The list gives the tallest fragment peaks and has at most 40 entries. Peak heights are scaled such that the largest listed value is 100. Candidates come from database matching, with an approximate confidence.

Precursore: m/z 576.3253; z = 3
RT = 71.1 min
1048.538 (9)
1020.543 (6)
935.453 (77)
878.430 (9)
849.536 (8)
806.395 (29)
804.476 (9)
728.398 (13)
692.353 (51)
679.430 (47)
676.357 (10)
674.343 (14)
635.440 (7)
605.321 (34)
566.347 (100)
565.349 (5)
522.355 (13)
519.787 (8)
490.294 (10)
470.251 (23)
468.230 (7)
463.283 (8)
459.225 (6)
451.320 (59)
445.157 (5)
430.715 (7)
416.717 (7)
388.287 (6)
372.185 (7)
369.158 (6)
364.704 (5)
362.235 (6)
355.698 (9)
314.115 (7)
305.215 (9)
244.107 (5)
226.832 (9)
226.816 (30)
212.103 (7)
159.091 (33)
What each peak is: 451.320 = y1; 566.347 = y2; 679.430 = y3; 849.536 = y5; 362.235 = b1; 490.294 = b2; 605.321 = b3; 692.353 = b4; 878.430 = b5; 935.453 = b6; 1048.538 = b7; 674.343 = b4-H2O; 1020.543 = a7; 244.107 = internal WG; 159.091 = W immonium; 305.215 = cleaved tag
Peptide candidates:
1. (tmtpro)-GQDSWGLIDK(tmtpro)	very strong
Modifications: a TMTpro tag on the N-terminus and a TMTpro tag on K10 | Elemental formula: C65[13C]14H125N15[15N]4O23 | Share of listed intensity explained: 66% | Backbone bonds with an ion: 9 of 9 | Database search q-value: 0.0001 | Source protein: Protease heat shock protein (htpx, Q6MJH9) | Organism: Bdellovibrio bacteriovorus | Order not fixed by the main ion series: none

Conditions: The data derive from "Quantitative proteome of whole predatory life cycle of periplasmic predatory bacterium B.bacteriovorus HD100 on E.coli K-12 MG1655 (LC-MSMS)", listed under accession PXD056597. The sample comes from Bdellovibrio bacteriovorus HD100. Conditions of this sample: strain: HD100 and K-12 MG1655; material: cell pellet; genotype: wild type; medium: Ca/HEPES buffer. enzyme=trypsin. Data were collected on Orbitrap Fusion Lumos.